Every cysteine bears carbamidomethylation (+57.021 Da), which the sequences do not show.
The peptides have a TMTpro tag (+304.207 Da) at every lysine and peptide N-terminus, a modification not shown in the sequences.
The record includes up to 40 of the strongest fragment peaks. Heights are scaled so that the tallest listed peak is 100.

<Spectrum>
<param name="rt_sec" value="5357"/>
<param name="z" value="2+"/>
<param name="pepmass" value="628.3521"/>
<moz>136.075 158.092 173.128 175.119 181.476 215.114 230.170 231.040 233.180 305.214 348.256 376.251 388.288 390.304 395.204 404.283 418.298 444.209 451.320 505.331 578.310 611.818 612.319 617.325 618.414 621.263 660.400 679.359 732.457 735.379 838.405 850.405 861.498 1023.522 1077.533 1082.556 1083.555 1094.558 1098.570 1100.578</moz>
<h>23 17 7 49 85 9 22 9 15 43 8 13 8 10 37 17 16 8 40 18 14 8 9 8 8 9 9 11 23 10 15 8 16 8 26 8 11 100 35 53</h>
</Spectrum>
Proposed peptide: LSLNEYGR, near certain
Modified residues: only the fixed ones; Molecular formula: C49[13C]7H91N13[15N]2O17; Calculated mass: 1254.6893 Da; Precursor mass error: +0.3 ppm; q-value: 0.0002; Source protein: Phospholipid-transporting ATPase ABCA3 (Abca3, Q8R420); Location: 958-965; Residues whose order the peaks leave open: Y6-G7
Peak assignments: {"175.12": "y1", "395.20": "y3", "838.41": "y7", "418.30": "b1", "505.33": "b2", "618.41": "b3", "732.46": "b4", "861.50": "b5", "158.09": "y1-NH3", "215.11": "y2-NH3", "621.26": "y5-NH3", "390.30": "a1", "444.21": "internal SLNE", "136.08": "immonium Y", "305.21": "whole tag"}

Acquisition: Organisms in this study: Homo sapiens and Mus musculus. Sample details: run type: fraction series; material: hippocampus; tmt channels: wild type and Crbn knockout mice (4 each); fraction: 10. Proteolysis: trypsin. Data were collected with HCD fragmentation on Orbitrap Eclipse.